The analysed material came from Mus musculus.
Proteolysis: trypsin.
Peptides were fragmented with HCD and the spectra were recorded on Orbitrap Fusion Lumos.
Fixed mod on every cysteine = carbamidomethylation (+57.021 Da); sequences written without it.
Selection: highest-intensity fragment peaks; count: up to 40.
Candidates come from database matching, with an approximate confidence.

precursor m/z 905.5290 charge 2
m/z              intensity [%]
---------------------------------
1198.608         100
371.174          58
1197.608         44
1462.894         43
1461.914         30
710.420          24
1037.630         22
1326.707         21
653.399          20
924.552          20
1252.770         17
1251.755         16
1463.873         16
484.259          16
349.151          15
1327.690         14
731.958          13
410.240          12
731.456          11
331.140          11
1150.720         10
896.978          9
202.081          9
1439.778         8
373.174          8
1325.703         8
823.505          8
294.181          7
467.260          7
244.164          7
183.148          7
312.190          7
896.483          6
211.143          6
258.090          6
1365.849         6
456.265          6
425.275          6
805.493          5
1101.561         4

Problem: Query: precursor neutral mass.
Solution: 1809.043 Da, the result of (m/z minus 1.00728) times 2.

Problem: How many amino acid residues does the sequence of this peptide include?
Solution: It has 17 residues.

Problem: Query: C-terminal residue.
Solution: Lysine, i.e. K.

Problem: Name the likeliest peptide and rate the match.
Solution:
* NSFPITIITLGPPSKPK (99%)

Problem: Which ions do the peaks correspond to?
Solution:
202.081 b2
244.164 y2
294.181 PIT-H2O internal
312.190 PIT internal
331.140 b3-H2O
349.151 b3
410.240 PPSK internal
425.275 PITI internal
653.399 y6
710.420 y7
731.456 y14²⁺
731.958 y14²⁺ M+1
805.493 y8-H2O
823.505 y8
924.552 y9
1037.630 y10
1150.720 y11
1461.914 y14
Apparently also in the isolation window: CPLLKPWALTFSYGR (2+, m/z 904.98): b2 258.090, b3 371.174, b4 484.259, y10 1197.608, y11 1325.703